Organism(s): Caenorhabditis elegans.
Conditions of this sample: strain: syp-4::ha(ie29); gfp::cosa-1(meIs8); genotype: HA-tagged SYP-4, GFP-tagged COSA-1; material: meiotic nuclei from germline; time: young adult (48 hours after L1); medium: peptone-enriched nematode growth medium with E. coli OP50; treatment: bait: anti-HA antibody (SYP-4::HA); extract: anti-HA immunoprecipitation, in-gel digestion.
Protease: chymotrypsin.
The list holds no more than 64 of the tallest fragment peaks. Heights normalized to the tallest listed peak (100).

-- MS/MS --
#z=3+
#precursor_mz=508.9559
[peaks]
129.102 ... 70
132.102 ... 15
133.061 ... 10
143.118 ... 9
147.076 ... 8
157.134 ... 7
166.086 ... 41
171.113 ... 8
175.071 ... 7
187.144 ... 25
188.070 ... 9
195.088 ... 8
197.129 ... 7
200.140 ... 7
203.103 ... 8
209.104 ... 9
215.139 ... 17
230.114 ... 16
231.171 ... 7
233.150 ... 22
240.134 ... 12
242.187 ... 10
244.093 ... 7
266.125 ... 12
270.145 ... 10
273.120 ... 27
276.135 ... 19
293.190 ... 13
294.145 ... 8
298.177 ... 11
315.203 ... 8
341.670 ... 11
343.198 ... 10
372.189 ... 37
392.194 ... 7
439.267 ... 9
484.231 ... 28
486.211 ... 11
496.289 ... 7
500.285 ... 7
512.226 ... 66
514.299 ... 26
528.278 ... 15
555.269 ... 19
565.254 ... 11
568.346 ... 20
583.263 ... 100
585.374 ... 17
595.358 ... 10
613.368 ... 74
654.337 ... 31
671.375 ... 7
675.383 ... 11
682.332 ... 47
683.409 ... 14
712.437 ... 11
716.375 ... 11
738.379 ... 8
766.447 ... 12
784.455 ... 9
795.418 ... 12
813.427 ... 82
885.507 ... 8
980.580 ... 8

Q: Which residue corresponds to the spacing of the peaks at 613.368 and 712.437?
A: It works out to 99.069, which fits valine (V) (residue mass 99.068).

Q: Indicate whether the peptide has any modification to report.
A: No, none.

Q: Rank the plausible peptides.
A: LKSGQVVPGYGHAVL - 99%

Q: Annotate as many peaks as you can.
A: 132.10 (y1 +L), 231.17 (y2 +V), 439.27 (y4 +HA), 496.29 (y5 +G), 716.38 (y7 +GY), 813.43 (y8 +P), 242.19 (b2 +LK), 514.30 (b5 +SGQ), 613.37 (b6 +V), 712.44 (b7 +V), 595.36 (b6-H2O), 585.37 (a6), 266.13 (int. GHA), 273.12 (int. SGQ), 372.19 (int. SGQV), 512.23 (int. PGYGH), 583.26 (int. PGYGHA)